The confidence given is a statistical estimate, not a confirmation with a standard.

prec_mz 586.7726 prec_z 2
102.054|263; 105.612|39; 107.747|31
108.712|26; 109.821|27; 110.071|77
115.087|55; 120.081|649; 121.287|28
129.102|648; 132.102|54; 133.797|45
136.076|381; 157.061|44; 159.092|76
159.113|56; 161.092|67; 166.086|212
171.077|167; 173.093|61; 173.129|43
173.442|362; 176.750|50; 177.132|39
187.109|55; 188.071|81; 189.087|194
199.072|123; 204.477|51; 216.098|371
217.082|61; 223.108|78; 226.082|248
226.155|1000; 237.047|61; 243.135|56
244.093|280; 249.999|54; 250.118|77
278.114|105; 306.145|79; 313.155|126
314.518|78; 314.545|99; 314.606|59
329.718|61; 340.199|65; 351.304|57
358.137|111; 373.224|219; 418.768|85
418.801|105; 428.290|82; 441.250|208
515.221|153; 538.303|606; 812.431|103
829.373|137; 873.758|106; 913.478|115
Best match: NENYNPKFF
Est. probability: 99%
Molecular formula: C55H73N13O16 | Explained intensity: 41% | Backbone bonds with an ion: 6 of 8 | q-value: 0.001 | Measured neutral mass: 1171.531 Da
Fragment matches: 102.054 E immonium, 120.081 F immonium, 136.076 Y immonium, 166.086 y1, 216.098 a2, 226.082 b2-H2O, 244.093 b2, 313.155 y2, 340.199 int(NPK), 358.137 b3, 373.224 int(PKF), 441.250 y3, 538.303 y4

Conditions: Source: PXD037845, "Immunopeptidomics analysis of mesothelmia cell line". The specimen is from Homo sapiens. A protease was not used on the sample before the peptides were measured. The instrument was Orbitrap Fusion.